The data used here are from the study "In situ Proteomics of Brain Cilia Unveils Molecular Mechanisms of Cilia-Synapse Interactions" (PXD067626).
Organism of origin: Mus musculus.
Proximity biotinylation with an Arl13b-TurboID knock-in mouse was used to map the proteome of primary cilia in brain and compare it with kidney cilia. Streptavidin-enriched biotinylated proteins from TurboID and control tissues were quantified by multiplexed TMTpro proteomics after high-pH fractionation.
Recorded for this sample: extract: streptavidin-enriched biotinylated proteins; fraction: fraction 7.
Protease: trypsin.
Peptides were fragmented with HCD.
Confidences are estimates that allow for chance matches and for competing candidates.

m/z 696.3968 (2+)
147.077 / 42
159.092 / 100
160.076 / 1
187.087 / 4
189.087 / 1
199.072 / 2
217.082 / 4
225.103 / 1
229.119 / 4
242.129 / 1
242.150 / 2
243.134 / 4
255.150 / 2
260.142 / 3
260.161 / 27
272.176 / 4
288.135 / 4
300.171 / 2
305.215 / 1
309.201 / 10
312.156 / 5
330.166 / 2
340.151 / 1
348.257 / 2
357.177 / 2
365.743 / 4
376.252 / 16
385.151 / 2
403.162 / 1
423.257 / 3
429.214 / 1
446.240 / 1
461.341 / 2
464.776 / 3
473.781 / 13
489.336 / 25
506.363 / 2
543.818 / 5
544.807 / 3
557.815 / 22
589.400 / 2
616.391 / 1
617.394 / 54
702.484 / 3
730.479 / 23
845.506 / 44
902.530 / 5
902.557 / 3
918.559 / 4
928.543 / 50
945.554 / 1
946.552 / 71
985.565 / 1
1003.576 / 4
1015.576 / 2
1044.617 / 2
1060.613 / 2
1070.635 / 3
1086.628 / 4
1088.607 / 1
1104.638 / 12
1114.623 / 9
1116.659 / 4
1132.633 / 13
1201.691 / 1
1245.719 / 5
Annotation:
  147.077 y(1)
  260.161 y(2)
  446.240 y(3)
  376.252 b(1)
  489.336 b(2)
  617.394 b(3)
  730.479 b(4)
  845.506 b(5)
  946.552 b(6)
  1132.633 b(7)
  1245.719 b(8)
  242.150 y(2)-H2O
  243.134 y(2)-NH3
  429.214 y(3)-NH3
  928.543 b(6)-H2O
  1114.623 b(7)-H2O
  348.257 a(1)
  461.341 a(2)
  589.400 a(3)
  702.484 a(4)
  918.559 a(6)
  1104.638 a(7)
  189.087 DT-CO internal
  199.072 DT-H2O internal
  217.082 DT internal
  229.119 ID internal
  260.142 TW-CO internal
  272.176 WL-CO internal
  288.135 TW internal
  300.171 WL internal
  312.156 IDT-H2O internal
  330.166 IDT internal
  357.177 QID internal
  385.151 DTW-H2O internal
  403.162 DTW internal
  159.092 Imm-W
  305.215 intact tag
Candidates, best first:
1. [+304.2071]-AIQIDTWLQ 0.99
Modified residues: a TMTpro tag on the N-terminus | Monoisotopic mass: 1390.7781 Da | Backbone bonds with an ion: 8 of 8 | From protein: Serine/threonine-protein kinase mTOR (Mtor, Q9JLN9) | Location: 1929-1937 | Taxon: Mus musculus | Observed mass: 1390.779 Da